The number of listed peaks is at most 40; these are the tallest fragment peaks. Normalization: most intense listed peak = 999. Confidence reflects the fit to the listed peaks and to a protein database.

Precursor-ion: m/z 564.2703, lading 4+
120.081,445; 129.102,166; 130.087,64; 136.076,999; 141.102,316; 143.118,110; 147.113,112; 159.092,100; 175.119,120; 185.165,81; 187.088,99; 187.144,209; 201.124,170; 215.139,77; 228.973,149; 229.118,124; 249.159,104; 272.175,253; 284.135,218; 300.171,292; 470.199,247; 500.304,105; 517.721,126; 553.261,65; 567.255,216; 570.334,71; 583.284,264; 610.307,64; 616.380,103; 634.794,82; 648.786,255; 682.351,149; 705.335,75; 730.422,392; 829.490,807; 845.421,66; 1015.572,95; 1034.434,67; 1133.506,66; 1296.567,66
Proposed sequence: VEDGN(+0.98)MHHLVYLYVIGEHQ, 90%
Theoretical neutral mass: 2253.0525 Da
Matched intensity: 41%
Cleavages seen: 9 of 18
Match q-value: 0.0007
Neutral mass: 2253.052 Da
Residues the ladder does not order: V1-E2, D3-L9, G16-E17, H18-Q19
Identified fragments: 136.076 (imm. Y), 583.284 (y5), 648.786 (b11^2+), 470.199 (y4), 284.135 (y2), 567.255 (b10^2+), 201.124 (a2), 682.351 (y6), 517.721 (b9^2+), 229.118 (b2), 705.335 (b12^2+), 1034.434 (b9), 845.421 (y7), 1133.506 (b10), 1296.567 (b11)

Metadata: Sample conditions: organism: Metallosphaera javensis; material: whole cells; treatment: none (host monoculture). Digestion enzyme: trypsin. Measured on Orbitrap Exploris 480 (HCD).